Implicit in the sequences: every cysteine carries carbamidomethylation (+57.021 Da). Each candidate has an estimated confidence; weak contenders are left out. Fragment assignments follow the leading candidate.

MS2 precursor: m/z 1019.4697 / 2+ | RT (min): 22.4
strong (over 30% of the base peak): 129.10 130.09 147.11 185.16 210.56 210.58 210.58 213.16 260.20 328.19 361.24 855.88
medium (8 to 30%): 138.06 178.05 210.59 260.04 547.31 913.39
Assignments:
* 129.10 = y1-H2O
* 130.09 = y1-NH3
* 147.11 = y1
* 185.16 = a2
* 213.16 = b2
* 260.20 = y2
* 328.19 = b3
* 361.24 = y3
* 547.31 = y5
* 855.88 = y15(2+)
* 913.39 = y16(2+)
Candidates:
  LVDANTSNARCECGETLK [high, 90%]
Mass error: -0.3 ppm
Neutral mass: 2036.925 Da
Residues the ladder does not order: L1-V2, A4-C13, G14-E15

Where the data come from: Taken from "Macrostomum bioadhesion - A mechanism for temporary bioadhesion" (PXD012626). Sampled organism(s): Macrostomum lignano. The study identifies the proteins behind temporary adhesion in the flatworm Macrostomum lignano. Adhesive footprints from intact and tail-amputated worms, deglycosylated tail tissue, and lectin PNA pull-downs with blocked-lectin controls were analysed by LC-MS/MS after digestion with different proteases. The sample: strain: DV1; material: adhesive footprints. Digestion: trypsin. The spectra come from Q Exactive, and fragmentation was by HCD.